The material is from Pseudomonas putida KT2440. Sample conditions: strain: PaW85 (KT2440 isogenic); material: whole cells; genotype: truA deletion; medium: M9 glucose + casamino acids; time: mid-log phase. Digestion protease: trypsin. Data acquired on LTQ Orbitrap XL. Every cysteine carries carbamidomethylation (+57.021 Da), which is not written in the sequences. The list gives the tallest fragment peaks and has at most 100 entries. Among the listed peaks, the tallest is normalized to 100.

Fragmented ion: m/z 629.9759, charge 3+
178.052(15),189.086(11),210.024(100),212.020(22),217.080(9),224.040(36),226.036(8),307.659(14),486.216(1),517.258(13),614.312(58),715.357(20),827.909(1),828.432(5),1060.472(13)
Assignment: SEQDLKETEITPPSGEK
Confidence: probable
Molecular formula: C79H130N20O33
Calculated mass: 1886.9109 Da
Error: -2.7 ppm
Cleavages seen: 5 of 16
Protein: Pseudouridine synthase (rluB, A0A140FWP7)
Protein positions: 2-18
Taxon: Pseudomonas putida
Observed mass: 1886.906 Da
Fragment annotation: {"a2": 189.09, "b2": 217.08, "y6^2": 307.66, "int. EQDL": 486.22, "y5": 517.26, "y6": 614.31, "y7": 715.36, "y15-17^2": 827.91, "y8": 828.43, "b9": 1060.47}